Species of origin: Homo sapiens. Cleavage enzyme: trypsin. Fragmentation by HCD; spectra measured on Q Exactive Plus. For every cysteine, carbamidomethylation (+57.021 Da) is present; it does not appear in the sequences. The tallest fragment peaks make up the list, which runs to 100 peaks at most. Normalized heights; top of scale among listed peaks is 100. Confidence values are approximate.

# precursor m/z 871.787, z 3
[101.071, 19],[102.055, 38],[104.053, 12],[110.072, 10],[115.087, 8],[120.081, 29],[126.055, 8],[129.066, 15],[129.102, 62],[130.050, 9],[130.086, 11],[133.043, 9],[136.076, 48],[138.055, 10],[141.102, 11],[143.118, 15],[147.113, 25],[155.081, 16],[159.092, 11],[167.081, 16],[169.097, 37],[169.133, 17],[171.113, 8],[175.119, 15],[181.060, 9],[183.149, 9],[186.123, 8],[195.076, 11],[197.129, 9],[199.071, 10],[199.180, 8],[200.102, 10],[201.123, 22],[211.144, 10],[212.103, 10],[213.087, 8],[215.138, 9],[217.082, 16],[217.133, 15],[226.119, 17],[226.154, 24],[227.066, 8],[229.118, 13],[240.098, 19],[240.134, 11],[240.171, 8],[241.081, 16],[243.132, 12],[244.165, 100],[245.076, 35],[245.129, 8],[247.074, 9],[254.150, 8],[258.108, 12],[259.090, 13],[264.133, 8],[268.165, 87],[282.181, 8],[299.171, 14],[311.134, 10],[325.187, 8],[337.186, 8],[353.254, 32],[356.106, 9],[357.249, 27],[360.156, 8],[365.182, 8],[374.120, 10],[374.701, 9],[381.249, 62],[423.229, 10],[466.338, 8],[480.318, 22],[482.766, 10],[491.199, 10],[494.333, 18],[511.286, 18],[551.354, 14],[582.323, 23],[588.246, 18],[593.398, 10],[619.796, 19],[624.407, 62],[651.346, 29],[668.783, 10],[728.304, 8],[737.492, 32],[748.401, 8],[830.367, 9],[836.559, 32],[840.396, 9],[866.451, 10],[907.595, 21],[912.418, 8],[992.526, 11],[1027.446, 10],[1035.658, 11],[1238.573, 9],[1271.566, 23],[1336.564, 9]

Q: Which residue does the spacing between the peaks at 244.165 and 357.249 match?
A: That is a gap of 113.084, so it matches leucine or isoleucine (L/I) (residue mass 113.084).

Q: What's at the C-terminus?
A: Lysine, written K.

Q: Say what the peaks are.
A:
y1 147.113
y2 244.165
y3 357.249
y6 624.407
y7 737.492
y8 836.559
y9 907.595
y10 1035.658
b5 511.286
b6 582.323
b12 1336.564
b12++ 668.783
y1-H2O 129.102
y1-NH3 130.086
y2-H2O 226.154
b2-H2O 240.134
b7-H3PO4 651.346
b8-H3PO4 748.401
b8-H3PO4++ 374.701
b9-H3PO4++ 423.229
b10-H3PO4 992.526
b12-H3PO4++ 619.796
internal GPV 254.150
internal PVA 268.165
internal LPA 282.181
internal QAV 299.171
internal GPVA 325.187
internal MDL 360.156
internal AVLP 381.249
internal PFMD 491.199
internal PPFMD 588.246
Q immonium 101.071
E immonium 102.055
M immonium 104.053
F immonium 120.081

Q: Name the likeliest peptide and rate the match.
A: KEGPVAS(ph)PPFMDLEQAVLPAVIPK
Match confidence: 99%

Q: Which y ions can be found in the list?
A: y1, y2, y3, y6, y7, y8, y9 and y10.

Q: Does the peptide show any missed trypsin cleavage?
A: 1 missed: after K1.

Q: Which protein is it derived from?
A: Serine/threonine-protein kinase WNK1 (WNK1, Q9H4A3), residues 1972 to 1995.

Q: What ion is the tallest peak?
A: m/z 244.165 = y2; the last 2 residues (PK), charge 1+.